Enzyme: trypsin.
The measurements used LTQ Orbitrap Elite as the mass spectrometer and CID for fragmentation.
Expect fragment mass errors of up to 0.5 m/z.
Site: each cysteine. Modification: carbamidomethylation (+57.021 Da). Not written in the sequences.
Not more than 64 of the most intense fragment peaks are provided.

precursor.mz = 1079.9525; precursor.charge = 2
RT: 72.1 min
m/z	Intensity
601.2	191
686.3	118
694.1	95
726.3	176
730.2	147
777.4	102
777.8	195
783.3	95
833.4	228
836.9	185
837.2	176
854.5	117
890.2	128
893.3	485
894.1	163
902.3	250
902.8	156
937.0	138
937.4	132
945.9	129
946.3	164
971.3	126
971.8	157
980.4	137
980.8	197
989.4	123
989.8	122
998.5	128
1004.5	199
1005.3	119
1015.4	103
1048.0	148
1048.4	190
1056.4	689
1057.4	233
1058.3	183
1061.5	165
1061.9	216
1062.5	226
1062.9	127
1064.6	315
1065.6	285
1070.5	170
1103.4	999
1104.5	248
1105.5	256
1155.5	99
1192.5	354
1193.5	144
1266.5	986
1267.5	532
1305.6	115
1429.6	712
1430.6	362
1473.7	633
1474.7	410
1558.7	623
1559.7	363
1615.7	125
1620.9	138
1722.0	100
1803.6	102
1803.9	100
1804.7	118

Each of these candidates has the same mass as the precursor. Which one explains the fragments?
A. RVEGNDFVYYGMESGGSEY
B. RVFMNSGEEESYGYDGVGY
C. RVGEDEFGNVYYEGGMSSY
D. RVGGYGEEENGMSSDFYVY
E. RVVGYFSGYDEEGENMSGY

Option C, RVGEDEFGNVYYEGGMSSY.

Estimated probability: 0.99
Peak annotations: y6 at 601.2 | y7 at 730.2 | y8 at 893.3 | y9 at 1056.4 | y10 at 1155.5 | y13 at 1473.7 | b6 at 686.3 | b7 at 833.4 | b8 at 890.2 | b9 at 1004.5 | b10 at 1103.4 | b11 at 1266.5 | b12 at 1429.6 | b13 at 1558.7 | b14 at 1615.7 | b15²⁺ at 836.9 | b16 at 1803.6 | b17²⁺ at 945.9 | b18²⁺ at 989.4 | y8 isotope at 894.1 | y9 isotope at 1057.4 | b10 isotope at 1104.5 | b11 isotope at 1267.5 | b12 isotope at 1430.6 | y13 isotope at 1474.7 | b13 isotope at 1559.7